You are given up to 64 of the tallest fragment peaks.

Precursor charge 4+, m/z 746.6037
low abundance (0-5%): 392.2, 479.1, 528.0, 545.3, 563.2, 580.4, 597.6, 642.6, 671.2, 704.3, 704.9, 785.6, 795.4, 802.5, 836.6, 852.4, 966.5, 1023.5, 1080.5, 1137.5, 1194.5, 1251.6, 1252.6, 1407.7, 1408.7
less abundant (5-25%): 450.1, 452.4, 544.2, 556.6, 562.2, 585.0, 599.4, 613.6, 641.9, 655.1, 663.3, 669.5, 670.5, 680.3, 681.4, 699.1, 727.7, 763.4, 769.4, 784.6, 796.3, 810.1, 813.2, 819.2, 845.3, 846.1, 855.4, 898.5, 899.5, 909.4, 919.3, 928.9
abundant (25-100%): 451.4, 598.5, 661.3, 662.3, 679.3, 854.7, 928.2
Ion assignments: b(3) = 392.2, y(1) = 451.4, y(1) iso1 = 452.4, b(4) = 479.1, y(7)++ = 528.0, b(5)-H2O = 562.2, b(5)-H2O iso1 = 563.2, y(9)++ = 585.0, y(2) = 598.5, y(2) iso1 = 599.4, y(10)++ = 613.6, y(11)++ = 641.9, b(6)-H2O = 661.3, b(6)-H2O iso1 = 662.3, y(3) = 669.5, y(12)++ = 670.5, b(6) = 679.3, b(6) iso1 = 680.3, y(13)++ = 699.1, y(16)++ or y(4) = 784.6, y(17)++ = 813.2, b(8)-H2O = 855.4, y(5) = 898.5, b(23)-H2O++ = 928.2
Peptide: (ac)-ADYSTVPPPSSGSAGGGGGGGGGGGVNDAFK(tmtpro)
P(correct): 99%
Calculated mass: 2982.3916 Da
Precursor mass error: -2.0 ppm
Matched intensity: 62%
Backbone bonds with an ion: 14 of 30
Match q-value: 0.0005
Measured neutral mass: 2982.386 Da

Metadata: The material is from Homo sapiens. Conditions of this sample: strain: HEK293T; material: cell lysate, soluble fraction after heating; treatment: thermal gradient 42-62 °C (PISA); fraction: 3. The peptides result from digestion with trypsin. Acquisition: CID on Orbitrap Eclipse. Fragment m/z values are accurate only to about 0.5.